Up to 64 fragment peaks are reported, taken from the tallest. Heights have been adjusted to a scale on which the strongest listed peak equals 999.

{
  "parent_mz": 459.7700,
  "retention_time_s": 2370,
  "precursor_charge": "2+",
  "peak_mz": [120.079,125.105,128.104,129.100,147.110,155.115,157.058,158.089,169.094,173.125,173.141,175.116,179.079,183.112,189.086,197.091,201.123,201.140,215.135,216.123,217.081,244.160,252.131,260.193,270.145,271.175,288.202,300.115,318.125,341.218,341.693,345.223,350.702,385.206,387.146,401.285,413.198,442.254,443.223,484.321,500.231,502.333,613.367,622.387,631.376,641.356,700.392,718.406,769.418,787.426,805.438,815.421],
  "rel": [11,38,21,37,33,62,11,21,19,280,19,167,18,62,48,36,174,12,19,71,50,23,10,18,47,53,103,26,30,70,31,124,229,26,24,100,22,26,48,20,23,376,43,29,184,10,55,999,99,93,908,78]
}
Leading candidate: LSSETILR, probability 90%
Mods: none; Chemical formula: C39H71N11O14; Precursor mass error: +7.9 ppm; Backbone bonds with an ion: 7 of 7; Protein match: SH3 domain-containing kinase-binding protein 1 (SH3KBP1, Q96B97); Position in protein: 84-91; Organism: Homo sapiens; Measured neutral mass: 917.525 Da; Residues the ladder does not order: none
Peak labels: 158.089 (y1-NH3+), 173.125 (a2+), 175.116 (y1+), 183.112 (b2-H2O+), 189.086 (internal SE-CO), 201.123 (b2+), 217.081 (internal SE), 270.145 (b3-H2O+), 271.175 (y2-NH3+), 288.202 (y2+), 350.702 (y6-H2O++), 401.285 (y3+), 484.321 (y4-H2O+), 500.231 (b5-H2O+), 502.333 (y4+), 613.367 (y5-H2O+), 631.376 (y5+), 700.392 (y6-H2O+), 718.406 (y6+), 787.426 (y7-H2O+), 805.438 (y7+)

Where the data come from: Species sampled: Homo sapiens. The spectra were recorded with HCD fragmentation.